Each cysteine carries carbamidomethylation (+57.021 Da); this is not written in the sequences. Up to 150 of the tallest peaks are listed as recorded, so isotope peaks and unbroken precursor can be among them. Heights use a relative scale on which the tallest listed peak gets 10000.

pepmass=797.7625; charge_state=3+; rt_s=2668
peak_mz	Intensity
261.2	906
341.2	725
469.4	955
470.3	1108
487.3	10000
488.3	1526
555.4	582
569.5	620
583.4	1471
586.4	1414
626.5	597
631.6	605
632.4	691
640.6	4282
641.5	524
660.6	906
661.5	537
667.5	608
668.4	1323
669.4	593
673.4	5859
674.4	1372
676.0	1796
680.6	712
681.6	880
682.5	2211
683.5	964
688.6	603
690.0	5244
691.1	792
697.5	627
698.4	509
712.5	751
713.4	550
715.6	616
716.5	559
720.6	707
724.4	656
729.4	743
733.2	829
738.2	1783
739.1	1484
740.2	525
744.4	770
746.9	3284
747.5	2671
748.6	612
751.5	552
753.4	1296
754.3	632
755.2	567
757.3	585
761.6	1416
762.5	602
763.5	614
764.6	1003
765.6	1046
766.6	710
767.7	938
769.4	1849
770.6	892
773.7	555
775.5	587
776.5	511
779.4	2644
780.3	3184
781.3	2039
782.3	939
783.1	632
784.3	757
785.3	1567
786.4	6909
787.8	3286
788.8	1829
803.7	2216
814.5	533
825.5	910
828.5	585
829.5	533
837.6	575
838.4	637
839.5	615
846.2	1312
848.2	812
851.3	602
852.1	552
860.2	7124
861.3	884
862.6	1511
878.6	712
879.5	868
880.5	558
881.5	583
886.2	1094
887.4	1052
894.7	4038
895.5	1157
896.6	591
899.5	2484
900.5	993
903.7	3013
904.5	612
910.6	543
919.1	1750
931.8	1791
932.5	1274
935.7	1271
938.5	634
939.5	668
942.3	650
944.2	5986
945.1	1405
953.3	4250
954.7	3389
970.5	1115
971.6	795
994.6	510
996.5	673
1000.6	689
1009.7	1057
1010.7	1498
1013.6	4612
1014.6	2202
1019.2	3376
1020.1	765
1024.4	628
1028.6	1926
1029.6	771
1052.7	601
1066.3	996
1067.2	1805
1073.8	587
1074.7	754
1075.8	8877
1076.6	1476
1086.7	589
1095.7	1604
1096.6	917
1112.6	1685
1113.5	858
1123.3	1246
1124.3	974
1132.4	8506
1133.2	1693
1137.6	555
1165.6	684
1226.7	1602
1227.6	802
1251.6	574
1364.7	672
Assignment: KLIEALCAEHNVNLISVPENK, probability 0.99
Modifications: only the fixed ones
Precursor mass error: +1.2 ppm
Cleavages seen: 16 of 20
Protein's organism: Chlamydomonas reinhardtii
Peak annotations: y4 (487.3) | y19 2+ (1075.8) | y20 2+ (1132.4) | b15 2+ (860.2) | y7 (786.4) | b17-H2O 2+ (944.2) | y6 (673.4) | b12 2+ (690.0) | y9 (1013.6) | b11 2+ (640.6) | b17 2+ (953.3) | y17 2+ (954.7) | y18 2+ (1019.2) | y13 2+ or b13 2+ (746.9) | b16 2+ (903.7) | y8 or b8 (899.5) | b14 2+ (803.7) | y12 2+ (682.5) | y9 isotope (1014.6) | b9 (1028.6) | y16 2+ (919.1) | y10 (1112.6) | y11 (1226.7) | y4 isotope (488.3) | y15 2+ (862.6) | b10 2+ (583.4) | y5 (586.4) | y6 isotope (674.4) | b6 (668.4) | b20 2+ or y20-H2O 2+ (1123.3) | y4-NH3 (470.3) | b19 2+ (1066.3) | y2 (261.2) | y10 isotope (1113.5) | y11 isotope (1227.6) | b9 isotope (1029.6) | b10 (1165.6) | y9-NH3 (996.5) | b6 isotope (669.4) | b7 (828.5) | b5 (555.4)

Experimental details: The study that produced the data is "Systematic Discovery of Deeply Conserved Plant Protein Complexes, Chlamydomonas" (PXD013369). The sample was taken from Chlamydomonas reinhardtii. Peptides were produced with trypsin as the protease. These are CID spectra. Expect fragment mass errors of up to 0.5 m/z.